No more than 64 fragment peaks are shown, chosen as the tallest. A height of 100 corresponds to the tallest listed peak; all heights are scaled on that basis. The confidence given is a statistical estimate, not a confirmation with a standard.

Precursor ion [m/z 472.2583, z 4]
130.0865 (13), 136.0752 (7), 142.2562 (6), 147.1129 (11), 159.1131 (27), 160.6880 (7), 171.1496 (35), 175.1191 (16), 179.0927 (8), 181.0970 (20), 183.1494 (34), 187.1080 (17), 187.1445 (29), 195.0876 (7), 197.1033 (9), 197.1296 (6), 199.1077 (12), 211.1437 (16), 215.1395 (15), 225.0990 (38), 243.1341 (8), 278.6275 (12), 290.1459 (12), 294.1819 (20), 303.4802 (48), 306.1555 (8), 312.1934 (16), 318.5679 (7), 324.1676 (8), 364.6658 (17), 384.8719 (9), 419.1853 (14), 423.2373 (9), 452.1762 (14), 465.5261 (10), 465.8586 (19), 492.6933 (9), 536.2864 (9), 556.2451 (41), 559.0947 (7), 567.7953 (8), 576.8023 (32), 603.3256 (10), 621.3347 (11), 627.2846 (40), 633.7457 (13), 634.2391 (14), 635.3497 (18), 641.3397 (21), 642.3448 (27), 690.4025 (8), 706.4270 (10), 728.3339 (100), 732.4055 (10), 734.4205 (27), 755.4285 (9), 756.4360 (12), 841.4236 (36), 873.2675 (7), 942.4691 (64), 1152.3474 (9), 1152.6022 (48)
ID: VVSHPTLPITITAHEDR (prob. 99%)
Intensity explained: 72% | Bond coverage: 11 of 16 | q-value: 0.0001 | Source protein: Connector of kinase to AP-1, isoform E (Cka, D3DML3) | Organism: Drosophila melanogaster | Neutral mass: 1885.004 Da | Stretches of unproven order: V1-H4, P5-T6, P8-I9
Fragment ions:
175.1191  y(1)
290.1459  y(2)
419.1853  y(3)
556.2451  y(4)
278.6275  y(4)++
627.2846  y(5)
728.3339  y(6)
364.6658  y(6)++
841.4236  y(7)
942.4691  y(8)
1152.6022  y(10)
576.8023  y(10)++
384.8719  y(10)+++
732.4055  y(13)++
423.2373  b(4)
621.3347  b(6)
734.4205  b(7)
567.7953  y(10)-H2O++
603.3256  b(6)-H2O
171.1496  a(2)
706.4270  a(7)
159.1131  internal VS-CO
181.0970  internal PT-H2O
183.1494  internal LP-CO
187.1080  internal VS
187.1445  internal TL-CO
197.1033  internal SH-CO
197.1296  internal TL-H2O
199.1077  internal PT
211.1437  internal LP
215.1395  internal TL
225.0990  internal SH
294.1819  internal PTL-H2O
306.1555  internal VSH-H2O
312.1934  internal PTL
324.1676  internal VSH

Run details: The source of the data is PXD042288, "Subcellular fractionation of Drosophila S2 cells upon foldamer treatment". The sample material stems from Drosophila melanogaster. Conditions of this sample: material: cultured cells; medium: Schneider's Drosophila medium; time: 48 h. Enzyme: trypsin. Data were collected with HCD fragmentation on Q Exactive HF.